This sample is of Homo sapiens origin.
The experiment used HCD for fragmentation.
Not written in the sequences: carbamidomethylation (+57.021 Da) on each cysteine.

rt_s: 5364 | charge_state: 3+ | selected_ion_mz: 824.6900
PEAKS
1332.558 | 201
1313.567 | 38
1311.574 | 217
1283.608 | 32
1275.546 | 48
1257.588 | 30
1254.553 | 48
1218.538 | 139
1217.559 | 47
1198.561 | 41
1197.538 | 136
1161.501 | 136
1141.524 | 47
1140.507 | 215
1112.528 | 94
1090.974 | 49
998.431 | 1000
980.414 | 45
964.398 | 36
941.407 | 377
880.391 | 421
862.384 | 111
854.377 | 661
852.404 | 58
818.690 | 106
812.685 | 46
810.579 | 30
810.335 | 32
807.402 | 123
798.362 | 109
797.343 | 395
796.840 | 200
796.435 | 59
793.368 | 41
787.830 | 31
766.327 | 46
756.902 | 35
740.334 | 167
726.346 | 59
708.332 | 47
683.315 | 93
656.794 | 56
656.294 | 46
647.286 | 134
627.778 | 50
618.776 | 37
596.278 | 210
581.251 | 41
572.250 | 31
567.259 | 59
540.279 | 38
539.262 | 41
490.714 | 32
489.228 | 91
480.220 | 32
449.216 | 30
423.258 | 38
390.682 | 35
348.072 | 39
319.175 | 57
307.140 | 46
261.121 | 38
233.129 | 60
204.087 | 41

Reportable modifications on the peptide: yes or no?
No, none to report.

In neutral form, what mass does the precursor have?
2471.048 Da, the result of (m/z minus 1.00728) times 3.

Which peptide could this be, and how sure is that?
GSFGGRSSGSPYGGGYGSGGGSGGYGSR (99%)

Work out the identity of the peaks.
319.175  y3
480.220  b11-H2O^2
489.228  b11^2
490.714  y12-H2O^2
539.262  y5
572.250  y13-H2O^2
581.251  y13^2
596.278  y6
618.776  b14-H2O^2
627.778  b14^2
647.286  b15-H2O^2
656.294  b15^2
656.794  b15^2 iso1
683.315  y7
740.334  y8
766.327  b17^2
787.830  y18-H2O^2
793.368  b9
796.840  y18^2
797.343  y9
818.690  p-H2O^3
852.404  a10
854.377  y10
862.384  b10-H2O
880.391  b10
941.407  y11
980.414  y12-H2O
998.431  y12
1090.974  y25^2
1140.507  b12
1161.501  y13
1197.538  b13
1218.538  y14
1254.553  b14
1275.546  y15
1311.574  b15
1332.558  y16

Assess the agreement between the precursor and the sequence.
Theoretical m/z = 824.6902, thus error = -0.2 ppm.

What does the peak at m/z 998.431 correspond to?
m/z: 998.431 | Ion: y12 | Description: the last 12 residues (GSGGGSGGYGSR), charge 1+